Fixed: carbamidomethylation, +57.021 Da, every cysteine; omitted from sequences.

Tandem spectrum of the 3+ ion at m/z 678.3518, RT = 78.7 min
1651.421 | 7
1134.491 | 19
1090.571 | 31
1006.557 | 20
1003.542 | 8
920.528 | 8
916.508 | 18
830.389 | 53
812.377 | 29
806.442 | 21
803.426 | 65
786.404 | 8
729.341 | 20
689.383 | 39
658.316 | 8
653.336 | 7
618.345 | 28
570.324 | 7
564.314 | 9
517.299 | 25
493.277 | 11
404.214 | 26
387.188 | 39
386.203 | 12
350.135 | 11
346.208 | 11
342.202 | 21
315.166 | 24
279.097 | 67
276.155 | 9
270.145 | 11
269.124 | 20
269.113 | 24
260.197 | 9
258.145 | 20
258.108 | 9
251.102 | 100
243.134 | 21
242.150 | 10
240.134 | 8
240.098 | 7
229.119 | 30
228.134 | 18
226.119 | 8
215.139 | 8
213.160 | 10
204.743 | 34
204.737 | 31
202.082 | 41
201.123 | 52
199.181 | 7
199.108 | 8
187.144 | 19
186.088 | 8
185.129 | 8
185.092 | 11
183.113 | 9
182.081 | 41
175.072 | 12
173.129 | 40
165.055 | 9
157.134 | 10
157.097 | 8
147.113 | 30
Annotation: 147.113 [y1], 276.155 [y2], 404.214 [y3], 517.299 [y4], 618.345 [y5], 689.383 [y6], 803.426 [y7], 916.508 [y8], 1003.542 [y9], 1090.571 [y10], 729.341 [b6], 830.389 [b7], 258.145 [y2-H2O], 386.203 [y3-H2O], 387.188 [y3-NH3], 786.404 [y7-NH3], 812.377 [b7-H2O], 202.082 [a2], 315.166 [internal-SLN]
Peptide matches:
- NDKLEETISSLNATIQEK [near certain]
Modified residues: none
Theoretical neutral mass: 2032.0324 Da
Error: +0.6 ppm
Order taken from the database: N1-E6
Further peaks fit a co-eluting peptide: DYASLELAFAQK (2+), giving 279.097 [b2], 346.208 [y3], 350.135 [b3], 493.277 [y4], 564.314 [y5], 806.442 [y7], 1006.557 [y9]

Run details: Protease used: trypsin. Instrument for these spectra: Q Exactive.